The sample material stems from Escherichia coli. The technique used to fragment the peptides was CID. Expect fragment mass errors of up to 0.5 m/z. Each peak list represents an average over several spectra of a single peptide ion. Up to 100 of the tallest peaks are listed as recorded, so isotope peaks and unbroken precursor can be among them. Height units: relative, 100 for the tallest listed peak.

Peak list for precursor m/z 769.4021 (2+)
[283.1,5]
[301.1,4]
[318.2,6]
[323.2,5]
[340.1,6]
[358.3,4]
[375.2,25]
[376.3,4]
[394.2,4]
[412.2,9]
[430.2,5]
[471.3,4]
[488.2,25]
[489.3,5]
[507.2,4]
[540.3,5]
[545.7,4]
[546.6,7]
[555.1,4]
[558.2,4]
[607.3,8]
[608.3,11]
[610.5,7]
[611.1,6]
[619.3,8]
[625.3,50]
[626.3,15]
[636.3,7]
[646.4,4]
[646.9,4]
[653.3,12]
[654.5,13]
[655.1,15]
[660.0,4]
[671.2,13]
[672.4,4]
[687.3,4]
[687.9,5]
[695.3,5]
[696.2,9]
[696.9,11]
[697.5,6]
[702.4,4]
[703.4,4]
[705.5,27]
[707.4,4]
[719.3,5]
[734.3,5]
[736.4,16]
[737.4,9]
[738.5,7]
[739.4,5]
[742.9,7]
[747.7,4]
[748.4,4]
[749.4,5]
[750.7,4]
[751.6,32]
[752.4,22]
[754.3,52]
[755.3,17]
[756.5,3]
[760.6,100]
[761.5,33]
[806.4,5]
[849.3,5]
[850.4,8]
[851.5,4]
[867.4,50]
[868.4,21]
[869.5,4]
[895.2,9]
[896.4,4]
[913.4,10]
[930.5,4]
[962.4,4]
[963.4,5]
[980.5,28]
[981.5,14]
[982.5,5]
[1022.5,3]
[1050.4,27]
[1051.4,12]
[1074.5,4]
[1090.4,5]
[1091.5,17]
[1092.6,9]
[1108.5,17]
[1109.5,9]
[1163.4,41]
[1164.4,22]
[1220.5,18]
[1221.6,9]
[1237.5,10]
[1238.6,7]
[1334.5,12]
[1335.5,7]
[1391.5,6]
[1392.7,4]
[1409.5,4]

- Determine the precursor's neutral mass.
  Applying (m/z − 1.00728) × 2 yields 1536.790 Da.

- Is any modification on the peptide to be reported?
  No, none to report.

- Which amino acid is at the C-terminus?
  The residue is lysine (K).

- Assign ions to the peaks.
  283.1 [b(4)-H2O] | 318.2 [y(3)] | 375.2 [y(4)] | 376.3 [y(4) iso1] | 412.2 [b(5)-H2O] | 430.2 [b(5)] | 488.2 [y(5)] | 489.3 [y(5) iso1] | 540.3 [b(6)-H2O] | 558.2 [b(6)] | 607.3 [y(6)-H2O] | 608.3 [y(6)-NH3] | 619.3 [y(11) 2+] | 625.3 [y(6)] | 626.3 [y(6) iso1] | 653.3 [b(7)-H2O] | 655.1 [y(12) 2+] | 671.2 [b(7)] | 705.5 [y(13) 2+] | 754.3 [y(7)] | 755.3 [y(7) iso1] | 760.6 [precursor-H2O 2+] | 849.3 [y(8)-H2O] | 850.4 [y(8)-NH3] | 851.5 [y(8)-NH3 iso1] | 867.4 [y(8)] | 868.4 [y(8) iso1] | 913.4 [b(9)] | 962.4 [y(9)-H2O] | 963.4 [y(9)-NH3] | 980.5 [y(9)] | 981.5 [y(9) iso1] | 1050.4 [b(10)] | 1051.4 [b(10) iso1] | 1091.5 [y(10)-NH3] | 1092.6 [y(10)-NH3 iso1] | 1108.5 [y(10)] | 1109.5 [y(10) iso1] | 1163.4 [b(11)] | 1164.4 [b(11) iso1] | 1220.5 [b(12)] | 1221.6 [b(12) iso1] | 1237.5 [y(11)] | 1238.6 [y(11) iso1] | 1334.5 [b(13)] | 1335.5 [b(13) iso1]

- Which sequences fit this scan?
  GATAEQLLEHLGNGK (confidence 99%)

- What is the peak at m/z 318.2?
  Ion: y(3). m/z: 318.2. Corresponds to the last 3 residues (NGK), charge 1+.